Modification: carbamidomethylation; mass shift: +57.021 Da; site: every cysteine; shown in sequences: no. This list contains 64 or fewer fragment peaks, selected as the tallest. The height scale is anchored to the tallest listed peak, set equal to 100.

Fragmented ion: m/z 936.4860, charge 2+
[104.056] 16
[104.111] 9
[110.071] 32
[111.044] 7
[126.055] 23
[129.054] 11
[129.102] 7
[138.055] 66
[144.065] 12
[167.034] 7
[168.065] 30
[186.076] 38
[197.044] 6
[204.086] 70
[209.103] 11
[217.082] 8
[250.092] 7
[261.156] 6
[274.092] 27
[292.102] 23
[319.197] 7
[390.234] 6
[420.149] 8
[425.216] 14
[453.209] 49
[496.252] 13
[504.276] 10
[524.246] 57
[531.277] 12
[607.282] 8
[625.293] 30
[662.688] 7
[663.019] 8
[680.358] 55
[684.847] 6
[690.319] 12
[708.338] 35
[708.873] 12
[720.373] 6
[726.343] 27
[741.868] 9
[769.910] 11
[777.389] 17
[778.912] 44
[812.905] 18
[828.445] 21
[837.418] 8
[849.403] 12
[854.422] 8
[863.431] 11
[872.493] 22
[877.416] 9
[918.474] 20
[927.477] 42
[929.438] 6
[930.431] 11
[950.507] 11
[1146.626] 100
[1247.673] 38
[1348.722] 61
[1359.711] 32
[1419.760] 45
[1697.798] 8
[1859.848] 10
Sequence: SEVHATTPVLD[Dehydrated]HVNAATK
Reliability: 85%
Runners-up: none
PTMs: dehydration on D11
Theoretical neutral mass: 1870.9537 Da
Precursor mass error: +2.0 ppm
Explained intensity: 53%
Backbone bonds with an ion: 13 of 17
Neutral mass: 1870.957 Da
Stretches of unproven order: S1-E2, P8-V9, D11-V13
Annotation: 110.07 = imm(H), 129.10 = y1-H2O+, 209.10 = int(HA), 217.08 = b2+, 319.20 = y3+, 390.23 = y4+, 425.22 = a4+, 453.21 = b4+, 496.25 = a5+, 504.28 = y5+, 524.25 = b5+, 607.28 = b6-H2O+, 625.29 = b6+, 684.85 = b13++, 726.34 = b7+, 741.87 = b14++, 769.91 = y15-H2O++, 777.39 = b15++, 778.91 = y15++, 812.91 = b16++, 828.45 = y16++, 837.42 = y8+, 854.42 = b17-H2O++, 863.43 = b17++, 927.48 = p-H2O++, 950.51 = y9+, 1146.63 = y11+, 1247.67 = y12+, 1348.72 = y13+, 1419.76 = y14+

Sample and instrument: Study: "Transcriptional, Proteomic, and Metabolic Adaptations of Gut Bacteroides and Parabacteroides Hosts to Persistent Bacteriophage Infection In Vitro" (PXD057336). The sample was digested using trypsin. Instrument and fragmentation method: Orbitrap Exploris 480, HCD.